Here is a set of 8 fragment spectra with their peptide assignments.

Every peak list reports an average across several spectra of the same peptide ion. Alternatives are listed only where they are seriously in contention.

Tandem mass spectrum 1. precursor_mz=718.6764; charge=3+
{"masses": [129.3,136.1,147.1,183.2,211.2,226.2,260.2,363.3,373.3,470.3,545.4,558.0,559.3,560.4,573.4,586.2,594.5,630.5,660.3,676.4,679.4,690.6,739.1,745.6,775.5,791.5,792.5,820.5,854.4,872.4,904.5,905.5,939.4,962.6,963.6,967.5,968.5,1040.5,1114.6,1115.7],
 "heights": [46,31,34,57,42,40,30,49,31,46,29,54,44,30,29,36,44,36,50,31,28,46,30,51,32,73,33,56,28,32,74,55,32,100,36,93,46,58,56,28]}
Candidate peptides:
1) IFFHDC[Carbamidomethyl]FPQGC[Carbamidomethyl]DASVLLK (0.99)
Fragment annotation: y(1) = 147.1, y(2) = 260.2, y(3) = 373.3, b(4) = 545.4, y(11)^2+ = 594.5, y(6) = 630.5, b(5) = 660.3, y(7) = 745.6, b(6) = 820.5, y(8) = 905.5, y(9) = 962.6, y(9) M+1 = 963.6, b(7) = 967.5, b(7) M+1 = 968.5

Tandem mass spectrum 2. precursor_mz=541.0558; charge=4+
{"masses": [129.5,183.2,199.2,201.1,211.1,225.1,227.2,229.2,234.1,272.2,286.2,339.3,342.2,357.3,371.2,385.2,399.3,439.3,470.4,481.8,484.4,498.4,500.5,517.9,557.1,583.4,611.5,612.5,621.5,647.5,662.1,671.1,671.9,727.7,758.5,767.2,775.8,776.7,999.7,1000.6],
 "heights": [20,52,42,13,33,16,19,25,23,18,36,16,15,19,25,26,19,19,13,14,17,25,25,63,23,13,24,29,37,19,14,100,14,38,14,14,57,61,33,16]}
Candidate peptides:
1) ILLN[Deamidated]GVPLVEISHQYLHSK (0.90)
2) ILLNGVPLVEISHQ[Deamidated]YLHSK (0.05)
Localization is not certain.
Fragment annotation (best match): a(2) = 199.2, b(2) = 227.2, y(2) = 234.1, y(3) = 371.2, y(4) = 484.4, y(8)^2+ = 500.5, y(13)^3+ = 517.9, y(9)^2+ = 557.1, a(6) = 583.4, b(6) = 611.5, y(10)-H2O^2+ = 612.5, y(10)^2+ = 621.5, y(5) = 647.5, y(11)-H2O^2+ = 662.1, y(11)^2+ = 671.1, y(12)^2+ = 727.7, y(13)^2+ = 775.8, y(8) = 999.7, y(8) M+1 = 1000.6

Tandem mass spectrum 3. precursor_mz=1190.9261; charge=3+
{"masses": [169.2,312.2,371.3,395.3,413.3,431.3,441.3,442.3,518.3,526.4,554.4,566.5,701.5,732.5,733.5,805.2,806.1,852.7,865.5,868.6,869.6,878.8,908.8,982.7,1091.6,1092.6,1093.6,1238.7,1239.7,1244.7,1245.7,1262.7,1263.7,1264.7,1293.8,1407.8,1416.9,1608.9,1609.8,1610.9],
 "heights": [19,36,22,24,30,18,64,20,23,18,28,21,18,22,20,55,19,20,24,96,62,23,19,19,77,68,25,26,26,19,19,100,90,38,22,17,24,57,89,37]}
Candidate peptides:
1) KGPLQQTDPPSIPVDELFPSGEFPEGEIQQYK (0.90)
Fragment annotation: b(2)-NH3 = 169.2, y(4) = 566.5, y(14)^2+ = 805.2, y(7) = 865.5, b(8) = 868.6, b(8) M+1 = 869.6, y(15)^2+ = 878.8, b(17)^2+ = 908.8, y(9) = 1091.6, y(10) = 1238.7, b(12)-H2O = 1244.7, b(12) = 1262.7, b(12) M+1 = 1263.7, y(14) = 1608.9

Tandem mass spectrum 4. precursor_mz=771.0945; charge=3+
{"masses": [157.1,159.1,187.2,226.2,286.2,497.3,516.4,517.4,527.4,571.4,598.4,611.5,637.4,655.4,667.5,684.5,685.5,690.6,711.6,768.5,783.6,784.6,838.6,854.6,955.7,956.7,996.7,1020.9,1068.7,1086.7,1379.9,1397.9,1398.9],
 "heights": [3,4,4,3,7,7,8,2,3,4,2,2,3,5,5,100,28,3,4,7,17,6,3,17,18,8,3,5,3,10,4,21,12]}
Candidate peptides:
1) GTLGDASALKPTLMTAVPAILDR (0.90)
Fragment annotation: y(1)-H2O = 157.1, b(2) = 159.1, y(4) = 516.4, y(4) M+1 = 517.4, b(8)-H2O = 655.4, y(6)-NH3 = 667.5, y(6) = 684.5, y(6) M+1 = 685.5, y(13)-H2O^2+ = 690.6, b(9)-H2O = 768.5, y(7) = 783.6, y(7) M+1 = 784.6, y(8) = 854.6, y(9) = 955.7, y(9) M+1 = 956.7, y(20)^2+ = 1020.9, y(10) = 1086.7, y(13)-H2O = 1379.9, y(13) = 1397.9, y(13) M+1 = 1398.9

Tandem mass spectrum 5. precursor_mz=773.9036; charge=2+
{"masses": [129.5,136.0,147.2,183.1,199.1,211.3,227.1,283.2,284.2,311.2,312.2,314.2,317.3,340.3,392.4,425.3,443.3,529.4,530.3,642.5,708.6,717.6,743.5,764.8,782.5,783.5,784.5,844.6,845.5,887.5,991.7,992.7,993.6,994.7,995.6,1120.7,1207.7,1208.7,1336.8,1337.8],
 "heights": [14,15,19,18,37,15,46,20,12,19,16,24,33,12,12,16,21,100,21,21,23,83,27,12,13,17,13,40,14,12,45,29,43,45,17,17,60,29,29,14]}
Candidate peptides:
1) IPESEFTTLPN[Deamidated]GLK (0.99)
Fragment annotation: y(1) = 147.2, a(2) = 183.1, b(2) = 211.3, y(3) = 317.3, b(3) = 340.3, y(5) = 529.4, y(5) M+1 = 530.3, y(6) = 642.5, y(13)-H2O^2+ = 708.6, y(13)^2+ = 717.6, y(7) = 743.5, precursor-H2O^2+ = 764.8, y(8) = 844.6, y(8) M+1 = 845.5, b(8)-H2O = 887.5, y(9) = 991.7, y(9) M+1 = 992.7, y(10) = 1120.7, y(11) = 1207.7, y(11) M+1 = 1208.7, y(12) = 1336.8, y(12) M+1 = 1337.8

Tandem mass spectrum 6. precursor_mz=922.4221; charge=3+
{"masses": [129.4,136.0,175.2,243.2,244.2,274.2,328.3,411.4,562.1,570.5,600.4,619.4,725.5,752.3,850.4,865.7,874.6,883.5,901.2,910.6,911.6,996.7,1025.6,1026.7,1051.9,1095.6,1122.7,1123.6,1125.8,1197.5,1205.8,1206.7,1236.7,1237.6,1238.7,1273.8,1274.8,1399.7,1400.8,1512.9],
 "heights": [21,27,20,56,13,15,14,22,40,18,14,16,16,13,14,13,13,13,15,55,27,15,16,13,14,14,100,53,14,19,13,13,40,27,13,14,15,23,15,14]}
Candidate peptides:
1) GGQIC[Carbamidomethyl]FSC[Carbamidomethyl]QQSLYNPDGQSNLHVR (0.99)
Fragment annotation: y(1) = 175.2, b(3) = 243.2, y(2) = 274.2, a(4) = 328.3, y(3) = 411.4, y(10)^2+ = 562.1, y(6) = 725.5, y(8) = 910.6, y(8) M+1 = 911.6, y(9) = 1025.6, y(9) M+1 = 1026.7, y(18)^2+ = 1051.9, y(10) = 1122.7, y(10) M+1 = 1123.6, y(19)^2+ = 1125.8, y(20)^2+ = 1205.8, y(11) = 1236.7, y(11) M+1 = 1237.6, y(12) = 1399.7, y(12) M+1 = 1400.8, y(13) = 1512.9

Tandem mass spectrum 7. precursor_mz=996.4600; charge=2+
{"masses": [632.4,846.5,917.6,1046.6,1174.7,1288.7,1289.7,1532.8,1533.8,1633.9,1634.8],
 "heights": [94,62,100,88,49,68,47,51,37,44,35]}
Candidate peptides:
1) GMGLTDENQEAVDLAWSR (0.90)
Fragment annotation: y(5) = 632.4, y(7) = 846.5, y(8) = 917.6, y(9) = 1046.6, y(10) = 1174.7, y(11) = 1288.7, y(11) M+1 = 1289.7, y(13) = 1532.8, y(13) M+1 = 1533.8, y(14) = 1633.9, y(14) M+1 = 1634.8

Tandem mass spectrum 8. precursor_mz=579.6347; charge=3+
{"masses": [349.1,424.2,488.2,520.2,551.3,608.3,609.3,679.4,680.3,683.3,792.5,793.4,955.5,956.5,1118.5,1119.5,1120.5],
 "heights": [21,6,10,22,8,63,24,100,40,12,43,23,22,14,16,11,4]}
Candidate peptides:
1) GYEAVVYYLAGQYLK (0.99)
From protein: Polyamine oxidase 1 (MPAO1, O64411)
Fragment annotation: b(5) = 520.2, y(4) = 551.3, y(5) = 608.3, y(6) = 679.4, y(6) M+1 = 680.3, y(7) = 792.5, y(7) M+1 = 793.4, y(8) = 955.5, y(8) M+1 = 956.5, y(9) = 1118.5, y(9) M+1 = 1119.5

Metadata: Organism(s): Zea mays. Fragmentation type: HCD. Fragment tolerance: 0.5 m/z.